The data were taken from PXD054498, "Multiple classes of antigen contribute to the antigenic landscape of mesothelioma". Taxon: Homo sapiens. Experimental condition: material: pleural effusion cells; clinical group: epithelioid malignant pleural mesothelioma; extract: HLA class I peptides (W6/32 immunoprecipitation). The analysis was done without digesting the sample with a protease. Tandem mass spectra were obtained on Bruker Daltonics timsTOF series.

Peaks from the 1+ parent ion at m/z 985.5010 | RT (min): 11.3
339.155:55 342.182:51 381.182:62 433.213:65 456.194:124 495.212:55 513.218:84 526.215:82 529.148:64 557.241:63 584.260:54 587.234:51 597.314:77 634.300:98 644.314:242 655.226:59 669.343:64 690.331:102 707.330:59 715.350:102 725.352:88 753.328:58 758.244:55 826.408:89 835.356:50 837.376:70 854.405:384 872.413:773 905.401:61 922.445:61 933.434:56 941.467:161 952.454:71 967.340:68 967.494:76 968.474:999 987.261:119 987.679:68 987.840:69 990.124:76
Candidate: NRAPNTAEL (confidence 0.99)
Modified residues: none
Elemental formula: C40H68N14O15
Bonds covered: 5 of 8
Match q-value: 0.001
Interpreted peaks:
m/z 968.474: p-17
m/z 854.405: b8
m/z 644.314: y6
m/z 715.350: y7
m/z 826.408: a8
m/z 725.352: b7
m/z 513.218: int(PNTAE)
m/z 967.494: p-18
m/z 837.376: b8-17
m/z 433.213: y4
m/z 342.182: b3